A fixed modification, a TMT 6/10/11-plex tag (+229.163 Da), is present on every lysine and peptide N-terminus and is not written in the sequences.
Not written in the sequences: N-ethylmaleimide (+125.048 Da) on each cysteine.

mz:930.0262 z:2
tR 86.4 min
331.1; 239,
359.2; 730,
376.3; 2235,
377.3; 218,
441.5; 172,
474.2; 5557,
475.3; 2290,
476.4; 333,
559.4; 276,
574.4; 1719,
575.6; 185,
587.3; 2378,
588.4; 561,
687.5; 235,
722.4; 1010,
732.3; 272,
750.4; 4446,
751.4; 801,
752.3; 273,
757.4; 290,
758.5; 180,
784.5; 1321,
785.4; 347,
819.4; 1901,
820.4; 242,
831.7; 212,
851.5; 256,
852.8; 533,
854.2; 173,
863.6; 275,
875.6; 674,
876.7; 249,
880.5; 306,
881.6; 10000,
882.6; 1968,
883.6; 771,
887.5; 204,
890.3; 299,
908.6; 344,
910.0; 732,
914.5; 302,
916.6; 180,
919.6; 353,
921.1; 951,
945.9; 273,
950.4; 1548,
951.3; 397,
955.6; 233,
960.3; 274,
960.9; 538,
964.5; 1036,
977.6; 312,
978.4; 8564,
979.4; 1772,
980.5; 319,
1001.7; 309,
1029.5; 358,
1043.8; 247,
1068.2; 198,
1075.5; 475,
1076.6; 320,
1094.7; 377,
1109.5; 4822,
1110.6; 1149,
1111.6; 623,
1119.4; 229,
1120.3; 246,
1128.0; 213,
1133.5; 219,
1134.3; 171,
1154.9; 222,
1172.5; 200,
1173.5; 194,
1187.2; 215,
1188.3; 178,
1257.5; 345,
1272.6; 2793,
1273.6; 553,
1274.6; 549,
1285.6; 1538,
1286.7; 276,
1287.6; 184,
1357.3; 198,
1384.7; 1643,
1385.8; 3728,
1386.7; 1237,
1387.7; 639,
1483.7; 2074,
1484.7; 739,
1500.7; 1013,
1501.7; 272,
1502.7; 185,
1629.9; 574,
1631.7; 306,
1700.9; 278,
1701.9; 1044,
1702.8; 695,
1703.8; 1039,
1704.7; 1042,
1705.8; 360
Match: EDLYCPPIVVK - high, 99%
Formula: C81[13C]8H141N15[15N]2O23S
Share of listed intensity explained: 74%
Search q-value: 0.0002
Organism: Mus musculus
Measured neutral mass: 1858.038 Da
Residues whose order the peaks leave open: none
Fragment assignments: {"881.6": "y6", "978.4": "b5", "474.2": "b2", "1109.5": "y7", "750.4": "b4", "1385.8": "y9", "1272.6": "y8", "587.3": "b3", "475.3": "y2", "376.3": "y1", "1483.7": "b10", "882.6": "y6 13C", "979.4": "b5 13C", "574.4": "y3", "1384.7": "b9", "950.4": "a5", "1285.6": "b8", "784.5": "y5", "1386.7": "y9 13C", "1110.6": "y7 13C", "1500.7": "y10", "722.4": "a4", "921.1": "parent-H2O^2+", "751.4": "b4 13C", "1484.7": "b10 13C", "588.4": "b3 13C", "1273.6": "y8 13C", "1075.5": "b6", "785.4": "y5 13C", "476.4": "y2 13C", "1076.6": "b6 13C", "1286.7": "b8 13C", "559.4": "a3", "1501.7": "y10 13C", "331.1": "a1", "687.5": "y4", "377.3": "y1 13C", "1172.5": "b7"}

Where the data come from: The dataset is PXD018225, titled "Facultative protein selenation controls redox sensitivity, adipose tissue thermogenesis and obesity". The sample was sourced from Mus musculus. The peptides come from proteins digested with trypsin. Instrument used: LTQ Orbitrap Velos. Fragmentation used: CID. MS2 resolution: low (0.5 m/z tolerance).